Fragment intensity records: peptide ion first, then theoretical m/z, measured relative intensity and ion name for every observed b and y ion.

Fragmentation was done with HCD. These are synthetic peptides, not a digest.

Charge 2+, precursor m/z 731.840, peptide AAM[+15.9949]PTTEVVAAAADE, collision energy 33
(143.08 29)(b2+)  (148.06 57)(y1+)  (263.09 100)(y2+)  (290.12 27)(b3+)  (334.12 22)(y3+)
(405.16 17)(y4+)  (476.20 8)(y5+)  (488.22 3)(b5+)  (547.24 7)(y6+)  (589.27 4)(b6+)
(646.30 2)(y7+)  (718.31 21)(b7+)  (817.38 54)(b8+)  (916.44 30)(b9+)  (987.48 20)(b10+)
(1058.52 9)(b11+)  (1129.56 3)(b12+)

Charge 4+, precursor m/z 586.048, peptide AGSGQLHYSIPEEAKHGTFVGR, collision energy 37
(129.07 22)(b2+)  (175.12 11)(y1+)  (216.10 4)(b3+)  (232.14 6)(y2+)  (331.21 5)(y3+)
(387.21 50)(y7++)  (443.23 20)(y12+++)  (451.21 2)(b9++)  (451.25 3)(y8++)  (478.28 12)(y4+)
(486.77 7)(y9++)  (551.29 15)(y10++)  (556.28 2)(b11++)  (579.32 12)(y5+)  (588.29 2)(b17+++)
(609.98 8)(y16+++)  (615.81 13)(y11++)  (636.35 94)(y6+)  (651.32 6)(b7+)  (664.34 85)(y12++)
(720.88 4)(y13++)  (738.37 8)(y20+++)  (757.38 10)(y21+++)  (764.40 11)(y14++)  (773.41 100)(y7+)
(814.38 5)(b8+)  (845.93 14)(y15++)  (914.46 7)(y16++)  (972.54 16)(y9+)  (1014.50 2)(b10+)
(1101.58 8)(y10+)  (1230.62 4)(y11+)  (1327.68 21)(y12+)  (1527.79 3)(y14+)

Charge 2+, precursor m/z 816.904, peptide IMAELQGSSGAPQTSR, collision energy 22
(175.12 5)(y1+)  (245.13 12)(b2+)  (262.15 6)(y2+)  (316.17 10)(b3+)  (363.20 10)(y3+)
(445.21 31)(b4+)  (538.26 5)(y11++)  (558.30 22)(b5+)  (588.31 100)(y5+)  (594.80 9)(y12++)
(659.35 16)(y6+)  (686.35 32)(b6+)  (694.84 19)(y14++)  (716.37 35)(y7+)  (743.38 10)(b7+)
(760.36 8)(y15++)  (803.40 35)(y8+)  (830.41 10)(b8+)  (890.43 21)(y9+)  (917.44 10)(b9+)
(947.45 85)(y10+)  (974.46 6)(b10+)  (1045.50 48)(b11+)  (1075.51 56)(y11+)  (1188.60 22)(y12+)
(1270.61 6)(b13+)  (1317.64 6)(y13+)  (1371.66 1)(b14+)  (1388.68 10)(y14+)

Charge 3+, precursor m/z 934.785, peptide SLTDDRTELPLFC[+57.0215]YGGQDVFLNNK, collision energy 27
(147.11 5)(y1+)  (201.12 7)(b2+)  (261.16 18)(y2+)  (302.17 2)(b3+)  (375.20 37)(y3+)
(459.71 2)(b8++)  (488.28 33)(y4+)  (489.26 1)(y8++)  (516.25 5)(b9++)  (564.78 31)(b10++)
(621.32 11)(b11++)  (627.81 6)(y11++)  (635.35 50)(y5+)  (688.33 2)(b6+)  (694.86 13)(b12++)
(707.82 5)(y12++)  (734.42 13)(y6+)  (774.87 9)(b13++)  (781.36 4)(y13++)  (789.37 3)(b7+)
(849.45 18)(y7+)  (856.40 2)(b14++)  (884.91 2)(b15++)  (886.43 16)(y15++)  (918.42 25)(b8+)
(942.97 1)(y16++)  (977.51 5)(y8+)  (1031.50 100)(b9+)  (1034.53 23)(y9+)  (1034.97 2)(b18++)
(1084.50 2)(b19++)  (1091.55 62)(y10+)  (1128.55 2)(b10+)  (1136.06 2)(y19++)  (1158.04 1)(b20++)
(1193.58 2)(y20++)  (1241.64 41)(b11+)  (1251.09 1)(y21++)  (1254.61 30)(y11+)  (1301.62 3)(y22++)
(1388.71 27)(b12+)  (1414.64 16)(y12+)  (1548.74 10)(b13+)  (1561.71 7)(y13+)  (1674.79 2)(y14+)
(1711.80 3)(b14+)  (1768.82 1)(b15+)  (1771.85 1)(y15+)

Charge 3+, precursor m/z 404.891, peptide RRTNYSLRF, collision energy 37
(157.11 21)(b2++)  (166.09 17)(y1+)  (207.63 4)(b3++)  (264.65 13)(b4++)  (313.21 2)(b2+)
(322.19 21)(y2+)  (346.19 15)(b5++)  (389.70 58)(b6++)  (414.26 8)(b3+)  (435.27 56)(y3+)
(446.24 25)(b7++)  (522.30 100)(y4+)  (528.78 3)(y8++)  (685.37 23)(y5+)  (691.36 5)(b5+)
(778.40 4)(b6+)  (799.41 7)(y6+)  (891.48 3)(b7+)  (900.46 6)(y7+)

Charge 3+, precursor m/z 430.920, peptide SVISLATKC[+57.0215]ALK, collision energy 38
(147.11 79)(y1+)  (187.11 43)(b2+)  (260.20 28)(y2+)  (331.23 23)(y3+)  (360.71 13)(y6++)
(387.22 3)(b4+)  (396.23 15)(y7++)  (452.77 11)(y8++)  (491.26 66)(y4+)  (496.28 16)(y9++)
(619.36 37)(y5+)  (720.41 59)(y6+)  (791.44 100)(y7+)  (904.53 21)(y8+)  (991.56 29)(y9+)

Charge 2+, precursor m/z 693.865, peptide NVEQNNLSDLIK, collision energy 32
(147.11 38)(y1+)  (214.12 82)(b2+)  (260.20 20)(y2+)  (343.16 27)(b3+)  (373.28 18)(y3+)
(471.22 3)(b4+)  (488.31 20)(y4+)  (575.34 57)(y5+)  (688.42 25)(y6+)  (802.47 23)(y7+)
(812.39 3)(b7+)  (916.51 61)(y8+)  (1044.57 37)(y9+)  (1127.53 3)(b10+)  (1173.61 100)(y10+)

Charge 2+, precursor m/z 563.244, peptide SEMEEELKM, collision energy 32
(150.06 14)(y1+)  (217.08 100)(b2+)  (278.15 49)(y2+)  (348.12 8)(b3+)  (391.24 18)(y3+)
(455.21 7)(y7++)  (477.16 4)(b4+)  (520.28 12)(y4+)  (606.21 3)(b5+)  (649.32 27)(y5+)
(735.25 4)(b6+)  (778.37 43)(y6+)  (909.41 69)(y7+)  (1038.45 4)(y8+)

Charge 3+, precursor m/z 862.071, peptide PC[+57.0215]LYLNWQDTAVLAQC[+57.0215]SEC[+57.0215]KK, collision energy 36
(147.11 14)(y1+)  (258.09 100)(b2+)  (275.21 10)(y2+)  (371.17 81)(b3+)  (406.18 6)(y6++)
(435.24 44)(y3+)  (505.72 10)(y8++)  (534.24 54)(b4+)  (562.27 6)(y9++)  (564.28 13)(y4+)
(647.32 41)(b5+)  (651.31 30)(y5+)  (761.37 49)(b6+)  (811.34 48)(y6+)  (912.42 6)(y15++)
(939.40 22)(y7+)  (947.44 19)(b7+)  (1010.44 81)(y8+)  (1075.50 4)(b8+)  (1123.52 71)(y9+)
(1190.53 8)(b9+)  (1222.59 29)(y10+)  (1293.63 17)(y11+)  (1362.61 5)(b11+)  (1394.68 14)(y12+)
(1509.70 13)(y13+)

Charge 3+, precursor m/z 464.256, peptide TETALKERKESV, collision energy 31
(205.12 2)(y2+)  (231.10 19)(b2+)  (332.15 1)(b3+)  (438.25 6)(y7++)  (494.79 11)(y8++)
(530.31 14)(y9++)  (580.84 100)(y10++)  (618.36 2)(y5+)  (637.34 5)(b11++)  (645.36 19)(y11++)
(747.40 5)(y6+)  (875.49 5)(y7+)  (988.58 3)(y8+)

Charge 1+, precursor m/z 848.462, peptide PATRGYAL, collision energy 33
(169.10 18)(b2+)  (270.14 26)(b3+)  (426.25 100)(b4+)  (483.27 16)(b5+)  (579.32 16)(y5+)
(646.33 14)(b6+)  (680.37 17)(y6+)  (717.37 46)(b7+)  (751.41 12)(y7+)

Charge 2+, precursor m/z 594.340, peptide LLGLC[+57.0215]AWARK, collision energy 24
(147.11 12)(y1+)  (227.18 27)(b2+)  (284.20 28)(b3+)  (303.21 5)(y2+)  (374.25 8)(y3+)
(396.20 4)(y6++)  (397.28 10)(b4+)  (452.74 10)(y7++)  (481.26 100)(y8++)  (521.29 5)(b9++)
(537.80 45)(y9++)  (557.31 2)(b5+)  (560.33 13)(y4+)  (628.35 4)(b6+)  (631.37 21)(y5+)
(791.40 55)(y6+)  (814.43 2)(b7+)  (904.48 10)(y7+)  (961.50 76)(y8+)  (1074.59 3)(y9+)

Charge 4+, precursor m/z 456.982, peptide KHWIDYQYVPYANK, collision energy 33
(147.11 9)(y1+)  (261.16 25)(y2+)  (266.16 7)(b2+)  (296.66 29)(y5++)  (332.19 31)(y3+)
(340.68 5)(b5++)  (422.21 13)(b6++)  (452.24 5)(b3+)  (486.24 27)(b7++)  (495.26 24)(y4+)
(565.32 7)(b4+)  (567.77 5)(b8++)  (592.31 100)(y5+)  (680.35 11)(b5+)  (843.41 13)(b6+)
(971.47 16)(b7+)